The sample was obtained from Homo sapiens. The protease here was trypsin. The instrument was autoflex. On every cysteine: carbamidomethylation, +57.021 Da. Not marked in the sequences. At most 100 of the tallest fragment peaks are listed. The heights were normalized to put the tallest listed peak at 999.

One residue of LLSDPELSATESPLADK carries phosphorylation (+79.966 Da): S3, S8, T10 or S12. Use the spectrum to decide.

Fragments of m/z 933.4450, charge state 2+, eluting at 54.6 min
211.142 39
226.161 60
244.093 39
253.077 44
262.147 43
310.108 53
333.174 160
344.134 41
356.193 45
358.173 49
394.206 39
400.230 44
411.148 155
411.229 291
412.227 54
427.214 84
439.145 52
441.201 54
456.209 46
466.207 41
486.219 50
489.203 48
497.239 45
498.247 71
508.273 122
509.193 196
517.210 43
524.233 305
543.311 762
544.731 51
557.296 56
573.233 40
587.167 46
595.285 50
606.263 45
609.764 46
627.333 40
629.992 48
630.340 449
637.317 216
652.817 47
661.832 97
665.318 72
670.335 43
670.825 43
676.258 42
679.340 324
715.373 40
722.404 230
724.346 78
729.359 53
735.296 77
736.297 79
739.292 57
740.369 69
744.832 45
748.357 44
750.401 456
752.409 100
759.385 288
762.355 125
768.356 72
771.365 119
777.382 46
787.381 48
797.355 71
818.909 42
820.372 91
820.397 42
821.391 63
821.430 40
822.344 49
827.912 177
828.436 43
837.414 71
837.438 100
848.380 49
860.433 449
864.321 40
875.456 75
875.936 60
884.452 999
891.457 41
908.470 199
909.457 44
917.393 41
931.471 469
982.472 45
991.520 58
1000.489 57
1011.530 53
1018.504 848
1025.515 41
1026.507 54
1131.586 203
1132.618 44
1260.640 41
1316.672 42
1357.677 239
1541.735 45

With the modification on S3 there is a fit to y13^2 at 679.340, y10 at 1018.504 and y13 at 1357.677; with it on S8 there is not. Supporting ion data: y8 at 860.433, y9 at 931.471 and y10 at 1018.504. Fit: S3, not T10. Compatible with y6 at 630.340, y9 at 931.471 and y10 at 1018.504: S3. Not compatible: S12. Result: site S3, LLS(+79.97)DPELSATESPLADK.

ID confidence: confident, 99%
Assigned peaks:
211.142,internal PL
333.174,y3
411.229,b4-H3PO4
508.273,b5-H3PO4
509.193,b4
543.311,y5
557.296,y11-H2O^2
630.340,y6
637.317,b6-H3PO4
670.335,y13-H2O^2
670.825,y13-NH3^2
679.340,y13^2
735.296,b6
750.401,b7-H3PO4
759.385,y7
771.365,y15-H3PO4^2
827.912,y16-H3PO4^2
837.438,b8-H3PO4
848.380,b7
860.433,y8
884.452,precursor-H3PO4^2
908.470,b9-H3PO4
917.393,b8-H2O
931.471,y9
1000.489,y10-H2O
1018.504,y10
1131.586,y11
1260.640,y12
1357.677,y13
1541.735,y15-H3PO4